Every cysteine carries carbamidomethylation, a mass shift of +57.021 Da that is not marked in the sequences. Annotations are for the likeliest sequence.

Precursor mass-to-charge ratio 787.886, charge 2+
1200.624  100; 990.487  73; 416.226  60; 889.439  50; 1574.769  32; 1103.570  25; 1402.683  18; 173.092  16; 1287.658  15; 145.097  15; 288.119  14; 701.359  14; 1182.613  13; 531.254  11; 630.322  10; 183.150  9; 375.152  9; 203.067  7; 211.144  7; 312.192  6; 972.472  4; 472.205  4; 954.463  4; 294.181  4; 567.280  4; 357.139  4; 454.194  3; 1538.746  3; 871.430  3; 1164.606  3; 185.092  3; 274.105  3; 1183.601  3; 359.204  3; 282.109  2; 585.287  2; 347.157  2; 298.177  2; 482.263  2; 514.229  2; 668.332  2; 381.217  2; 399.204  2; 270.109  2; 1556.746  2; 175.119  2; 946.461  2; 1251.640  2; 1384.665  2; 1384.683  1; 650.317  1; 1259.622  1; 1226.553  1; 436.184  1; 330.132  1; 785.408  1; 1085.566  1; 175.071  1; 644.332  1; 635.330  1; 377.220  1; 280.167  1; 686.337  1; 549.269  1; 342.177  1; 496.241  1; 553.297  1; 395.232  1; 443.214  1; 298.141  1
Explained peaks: y1 175.119 | y3 359.204 | y4 416.226 | y5 531.254 | y6 630.322 | y7 701.359 | y9 889.439 | y10 990.487 | y11 1103.570 | y12 1200.624 | y13 1287.658 | y13++ 644.332 | y14 1402.683 | b2 173.092 | b3 288.119 | b4 375.152 | b5 472.205 | b6 585.287 | b7 686.337 | y3-NH3 342.177 | y4-NH3 399.204 | y5-NH3 514.229 | y9-H2O 871.430 | y10-H2O 972.472 | y11-H2O 1085.566 | y12-H2O 1182.613 | y12-NH3 1183.601 | y13-H2O++ 635.330 | y14-H2O 1384.665 | b3-H2O 270.109 | b4-H2O 357.139 | b5-H2O 454.194 | b6-H2O 567.280 | b7-H2O 668.332 | a2 145.097 | a4 347.157 | p 1574.769 | int DS-CO 175.071 | int PL-CO 183.150 | int SP 185.092 | int DS 203.067 | int PL 211.144 | int ADS 274.105 | int SPL-H2O 280.167 | int PLT-H2O 294.181 | int SPL 298.177 | int PLT 312.192
Possible peptides:
1. TADSPLTTSAVDGPSR (secure, 99%)
Calculated mass: 1573.7584 Da
Share of listed intensity explained: 94%
Backbone bonds with an ion: 12 of 15
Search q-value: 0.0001
Protein match: Nucleolar GTP-binding protein 2 (LOC113501444, A0A7E5WCK4)
Organism: Trichoplusia ni
Precursor neutral mass: 1573.757 Da
Residues whose order the peaks leave open: T1-A2, T8-S9, P14-S15

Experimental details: Species listed for the study: Spodoptera frugiperda and Trichoplusia ni. Sample conditions: strain: High Five; material: cells; extract: tryptic peptides, high pH reversed-phase prefractionated; method: MaxQuant Andromeda peak list, HCD FTMS. The sample was digested using trypsin. Fragment peaks have been charge-reduced to 1+ wherever their charge could be determined.